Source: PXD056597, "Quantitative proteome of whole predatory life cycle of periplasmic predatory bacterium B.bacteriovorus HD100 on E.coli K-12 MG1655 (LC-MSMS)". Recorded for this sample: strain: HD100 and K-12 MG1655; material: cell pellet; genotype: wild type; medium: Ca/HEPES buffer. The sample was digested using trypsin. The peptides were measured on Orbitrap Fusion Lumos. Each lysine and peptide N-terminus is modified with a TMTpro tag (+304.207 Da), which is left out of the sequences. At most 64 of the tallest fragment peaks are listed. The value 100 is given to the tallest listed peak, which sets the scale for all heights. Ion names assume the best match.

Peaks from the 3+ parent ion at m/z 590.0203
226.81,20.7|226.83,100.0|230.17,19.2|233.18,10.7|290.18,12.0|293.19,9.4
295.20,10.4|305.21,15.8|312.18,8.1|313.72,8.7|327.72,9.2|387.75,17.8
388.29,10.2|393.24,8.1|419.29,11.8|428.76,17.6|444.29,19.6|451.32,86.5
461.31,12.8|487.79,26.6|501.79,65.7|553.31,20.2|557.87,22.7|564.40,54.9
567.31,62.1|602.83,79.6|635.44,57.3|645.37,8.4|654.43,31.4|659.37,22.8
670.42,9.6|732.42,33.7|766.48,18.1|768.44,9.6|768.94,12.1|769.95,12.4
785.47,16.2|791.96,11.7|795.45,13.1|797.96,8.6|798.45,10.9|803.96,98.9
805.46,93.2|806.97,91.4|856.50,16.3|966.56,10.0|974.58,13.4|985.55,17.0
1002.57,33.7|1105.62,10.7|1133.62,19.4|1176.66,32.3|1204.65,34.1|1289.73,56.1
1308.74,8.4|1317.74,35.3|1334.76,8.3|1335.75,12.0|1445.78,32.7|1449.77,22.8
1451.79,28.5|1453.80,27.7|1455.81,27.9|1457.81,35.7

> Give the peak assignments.
451.32  y_1 +K
564.40  y_2 +L
635.44  y_3 +A
766.48  y_4 +M
966.56  y_6 +AE
461.31  b_1 +R
1002.57  b_6
501.79  b_6 2+
1133.62  b_7 +M
567.31  b_7 2+
1204.65  b_8 +A
602.83  b_8 2+
1317.74  b_9 +L
659.37  b_9 2+
1289.73  y_9-H2O
645.37  y_9-H2O 2+
654.43  b_3-NH3
327.72  b_3-NH3 2+
785.47  b_4-NH3
393.24  b_4-NH3 2+
856.50  b_5-NH3
428.76  b_5-NH3 2+
985.55  b_6-NH3
974.58  a_6
1105.62  a_7
1176.66  a_8
305.21  tag ion

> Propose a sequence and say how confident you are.
RPLMAEMALK, 99%

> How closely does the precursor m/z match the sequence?
The m/z calculates to 590.0205, so the error is -0.3 ppm.

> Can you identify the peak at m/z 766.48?
Peak at m/z 766.48, assigned y_4: the last 4 residues (MALK), charge 1+.

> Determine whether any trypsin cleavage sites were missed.
No.

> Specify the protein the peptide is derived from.
UDP-N-acetylmuramoyl-L-alanyl-D-glutamate--2,6-diaminopimelate ligase (murE, Q6MIF4), residues 395 to 404.